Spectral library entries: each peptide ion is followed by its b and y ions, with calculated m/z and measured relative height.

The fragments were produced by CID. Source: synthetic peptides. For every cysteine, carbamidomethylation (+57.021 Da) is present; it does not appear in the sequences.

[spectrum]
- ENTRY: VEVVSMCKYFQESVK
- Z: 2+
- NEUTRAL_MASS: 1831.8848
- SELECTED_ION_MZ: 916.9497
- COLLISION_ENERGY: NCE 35
• [328.187, 13.8] <b3>
• [333.213, 6.2] <y3>
• [427.255, 6.6] <b4>
• [450.727, 7.3] <y7++>
• [462.256, 7.8] <y4>
• [467.230, 2.5] <b8++>
• [514.287, 5.7] <b5>
• [514.774, 5.7] <y8++>
• [590.314, 8.9] <y5>
• [594.790, 10.2] <y9++>
• [622.296, 6.6] <b10++>
• [645.328, 8.9] <b6>
• [660.310, 8.3] <y10++>
• [686.325, 4.2] <b11++>
• [703.826, 20.3] <y11++>
• [737.383, 21.2] <y6>
• [750.847, 4.2] <b12++>
• [753.360, 43.4] <y12++>
• [794.363, 13.8] <b13++>
• [802.894, 100.0] <y13++>
• [805.358, 12.5] <b7>
• [843.897, 13.3] <b14++>
• [867.415, 37.7] <y14++>
• [900.446, 62.0] <y7>
• [933.453, 4.0] <b8>
• [1028.541, 28.1] <y8>
• [1096.517, 21.9] <b9>
• [1188.572, 42.0] <y9>
• [1243.585, 15.9] <b10>
• [1319.612, 26.0] <y10>
• [1371.644, 5.8] <b11>
• [1406.644, 46.7] <y11>
• [1500.686, 4.5] <b12>
• [1505.713, 5.9] <y12>
• [1587.718, 6.6] <b13>
• [1604.781, 4.6] <y13>
• [1686.787, 7.9] <b14>

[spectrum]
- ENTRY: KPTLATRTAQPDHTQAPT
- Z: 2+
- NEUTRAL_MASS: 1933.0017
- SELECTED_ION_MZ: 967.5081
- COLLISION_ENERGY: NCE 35
• [288.155, 0.7] <y3>
• [327.203, 0.4] <b3>
• [416.214, 0.8] <y4>
• [440.287, 1.5] <b4>
• [511.324, 1.3] <b5>
• [517.262, 1.0] <y5>
• [533.252, 0.1] <y10++>
• [534.812, 0.7] <b10++>
• [583.338, 0.2] <b11++>
• [612.372, 0.7] <b6>
• [640.852, 1.1] <b12++>
• [654.321, 12.2] <y6>
• [709.381, 4.4] <b13++>
• [712.350, 0.4] <y13++>
• [747.868, 1.0] <y14++>
• [759.905, 4.9] <b14++>
• [768.473, 5.7] <b7>
• [769.348, 1.8] <y7>
• [804.410, 2.7] <y15++>
• [823.934, 20.9] <b15++>
• [854.934, 17.4] <y16++>
• [859.453, 100.0] <b16++>
• [866.400, 25.9] <y8>
• [869.520, 2.7] <b8>
• [903.461, 14.9] <y17++>
• [907.979, 16.2] <b17++>
• [940.557, 14.4] <b9>
• [994.459, 1.2] <y9>
• [1065.496, 1.4] <y10>
• [1068.616, 54.1] <b10>
• [1165.669, 1.1] <b11>
• [1166.544, 3.9] <y11>
• [1280.696, 27.3] <b12>
• [1322.645, 4.4] <y12>
• [1417.755, 6.0] <b13>
• [1423.692, 1.9] <y13>
• [1494.729, 1.6] <y14>
• [1518.802, 2.1] <b14>
• [1607.814, 0.5] <y15>
• [1646.861, 0.5] <b15>
• [1708.861, 1.3] <y16>
• [1717.898, 0.8] <b16>
• [1805.914, 0.1] <y17>

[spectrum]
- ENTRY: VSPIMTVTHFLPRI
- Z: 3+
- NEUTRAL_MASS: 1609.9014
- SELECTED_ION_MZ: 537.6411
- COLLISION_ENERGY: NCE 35
• [187.108, 5.6] <b2>
• [193.132, 0.1] <y3++>
• [284.160, 0.1] <b3>
• [288.203, 0.2] <y2>
• [323.208, 0.1] <y5++>
• [385.256, 2.5] <y3>
• [391.737, 1.3] <y6++>
• [397.245, 0.7] <b4>
• [442.261, 1.0] <y7++>
• [483.758, 0.8] <b9++>
• [491.795, 1.3] <y8++>
• [498.340, 1.2] <y4>
• [528.285, 4.2] <b5>
• [542.319, 0.5] <y9++>
• [557.292, 0.5] <b10++>
• [607.839, 9.3] <y10++>
• [613.834, 2.5] <b11++>
• [629.333, 0.5] <b6>
• [645.408, 1.4] <y5>
• [662.360, 0.3] <b12++>
• [664.381, 4.7] <y11++>
• [712.908, 100.0] <y12++>
• [728.401, 0.4] <b7>
• [740.411, 0.5] <b13++>
• [756.424, 7.4] <y13++>
• [782.467, 0.4] <y6>
• [829.449, 0.2] <b8>
• [883.515, 0.1] <y7>
• [966.508, 0.1] <b9>
• [982.583, 0.1] <y8>
• [1113.576, 0.1] <b10>
• [1327.755, 0.1] <y11>

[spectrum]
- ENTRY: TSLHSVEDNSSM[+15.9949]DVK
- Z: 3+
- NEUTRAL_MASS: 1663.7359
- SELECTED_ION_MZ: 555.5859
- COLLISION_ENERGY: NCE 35
• [181.108, 0.8] <y3++>
• [189.087, 5.2] <b2>
• [220.119, 0.4] <b4++>
• [246.181, 47.1] <y2>
• [298.141, 4.2] <y5++>
• [302.171, 1.2] <b3>
• [313.169, 3.5] <b6++>
• [341.657, 10.4] <y6++>
• [361.208, 6.5] <y3>
• [377.690, 18.6] <b7++>
• [398.679, 13.9] <y7++>
• [435.204, 37.5] <b8++>
• [439.230, 10.3] <b4>
• [456.192, 15.3] <y8++>
• [492.225, 40.5] <b9++>
• [508.244, 27.4] <y4>
• [520.714, 17.1] <y9++>
• [526.262, 4.6] <b5>
• [535.741, 86.1] <b10++>
• [570.248, 5.9] <y10++>
• [579.257, 3.6] <b11++>
• [595.276, 100.0] <y5>
• [613.764, 3.3] <y11++>
• [625.330, 19.8] <b6>
• [682.293, 79.1] <y12++>
• [682.308, 79.1] <y6>
• [710.288, 51.5] <b13++>
• [738.835, 31.2] <y13++>
• [754.373, 35.8] <b7>
• [759.822, 32.0] <b14++>
• [782.351, 7.4] <y14++>
• [796.351, 16.6] <y7>
• [869.400, 23.4] <b8>
• [911.378, 13.3] <y8>
• [983.443, 12.3] <b9>
• [1040.420, 2.0] <y9>
• [1070.475, 2.2] <b10>
• [1139.489, 0.4] <y10>
• [1157.507, 0.4] <b11>
• [1226.521, 0.2] <y11>
• [1419.569, 0.1] <b13>